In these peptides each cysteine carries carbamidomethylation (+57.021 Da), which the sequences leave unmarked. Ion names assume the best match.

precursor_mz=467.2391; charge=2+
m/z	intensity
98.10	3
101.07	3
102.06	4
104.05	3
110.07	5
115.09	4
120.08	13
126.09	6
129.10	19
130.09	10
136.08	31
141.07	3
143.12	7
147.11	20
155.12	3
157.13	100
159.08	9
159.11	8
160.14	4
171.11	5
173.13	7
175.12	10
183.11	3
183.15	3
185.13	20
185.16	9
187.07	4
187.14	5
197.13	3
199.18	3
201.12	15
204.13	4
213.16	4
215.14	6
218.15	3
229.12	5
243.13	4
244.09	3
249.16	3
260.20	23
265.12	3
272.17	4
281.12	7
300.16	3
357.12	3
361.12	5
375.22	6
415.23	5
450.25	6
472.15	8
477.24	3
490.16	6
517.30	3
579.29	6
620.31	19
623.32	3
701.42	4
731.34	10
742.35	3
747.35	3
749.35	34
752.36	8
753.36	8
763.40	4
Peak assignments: 147.11 y1 +K; 260.20 y2 +I; 375.22 y3 +D; 620.31 y6 +GGM; 749.35 y7 +E; 185.13 b2 +AI; 129.10 y1-H2O; 130.09 y1-NH3; 731.34 y7-H2O; 157.13 a2; 159.08 int(EG-CO); 187.07 int(EG); 201.12 int(DI-CO); 215.14 int(IE-CO); 229.12 int(DI); 243.13 int(IE); 244.09 int(EGG); 300.16 int(IEG); 361.12 int(GGMD); 102.06 imm. E; 104.05 imm. M
Proposed peptide: AIEGGMDIK
Est. probability: 99%
Other possibilities: n/a
Elemental formula: C39H68N10O14S
Calculated monoisotopic mass: 932.4637 Da
Mass error: -0.1 ppm
Matched intensity: 57%
Cleavages seen: 5 of 8
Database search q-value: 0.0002
Observed mass: 932.464 Da
Order not shown by the fragments: A1-I2, G4-M6

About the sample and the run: The sample was digested using trypsin. The peptide ions were fragmented by HCD; the mass spectrometer was Orbitrap Fusion.